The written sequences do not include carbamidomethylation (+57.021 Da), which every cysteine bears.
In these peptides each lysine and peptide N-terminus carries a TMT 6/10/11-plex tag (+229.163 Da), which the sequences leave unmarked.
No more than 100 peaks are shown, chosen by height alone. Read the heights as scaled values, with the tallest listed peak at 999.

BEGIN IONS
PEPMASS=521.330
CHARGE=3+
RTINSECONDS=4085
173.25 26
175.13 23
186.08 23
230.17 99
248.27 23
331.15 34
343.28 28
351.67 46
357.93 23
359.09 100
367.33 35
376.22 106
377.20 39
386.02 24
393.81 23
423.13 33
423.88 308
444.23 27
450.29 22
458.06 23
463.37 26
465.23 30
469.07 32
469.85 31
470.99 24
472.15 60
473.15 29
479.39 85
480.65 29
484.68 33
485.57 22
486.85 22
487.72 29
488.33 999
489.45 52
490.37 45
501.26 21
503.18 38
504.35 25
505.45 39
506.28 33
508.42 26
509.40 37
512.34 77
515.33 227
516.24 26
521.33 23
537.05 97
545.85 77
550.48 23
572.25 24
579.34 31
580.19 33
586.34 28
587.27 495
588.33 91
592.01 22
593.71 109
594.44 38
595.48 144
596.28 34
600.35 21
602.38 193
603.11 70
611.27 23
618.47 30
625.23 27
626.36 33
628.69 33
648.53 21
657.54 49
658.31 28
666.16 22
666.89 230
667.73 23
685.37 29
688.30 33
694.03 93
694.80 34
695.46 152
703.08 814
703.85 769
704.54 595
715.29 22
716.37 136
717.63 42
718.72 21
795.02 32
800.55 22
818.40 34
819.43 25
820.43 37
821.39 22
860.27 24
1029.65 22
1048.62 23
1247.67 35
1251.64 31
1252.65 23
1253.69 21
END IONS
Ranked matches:
1. EIDEKLK: probable, 90%
PTMs: only the fixed ones | Molecular formula: C62[13C]12H127N12[15N]3O20 | Intensity explained: 35% | Backbone bonds with an ion: 4 of 6 | Neutral mass: 1560.968 Da | Residues whose order the peaks leave open: I2-D3, K5-L6
Peak identities: 331.15 (a1); 376.22 (y1); 377.20 (y1 M+1); 423.88 (y3^2+); 444.23 (a2); 479.39 (y4-H2O^2+); 488.33 (y4^2+); 515.33 (prec-H2O^3+); 537.05 (y5-H2O^2+ or b5^2+); 587.27 (b3); 588.33 (b3 M+1); 593.71 (b6^2+ or y6-H2O^2+); 602.38 (y6^2+); 716.37 (b4)

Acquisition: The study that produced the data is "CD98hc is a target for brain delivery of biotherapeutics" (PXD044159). Organism: Homo sapiens. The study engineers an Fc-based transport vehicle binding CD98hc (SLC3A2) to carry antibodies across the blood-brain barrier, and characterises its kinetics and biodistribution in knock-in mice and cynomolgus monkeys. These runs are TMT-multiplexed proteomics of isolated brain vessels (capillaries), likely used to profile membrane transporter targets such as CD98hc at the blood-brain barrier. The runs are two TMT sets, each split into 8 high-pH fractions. The proteins were cleaved with trypsin. Mass spectrometer: Orbitrap Fusion. Fragmentation method: CID. Expect fragment mass errors of up to 0.5 m/z.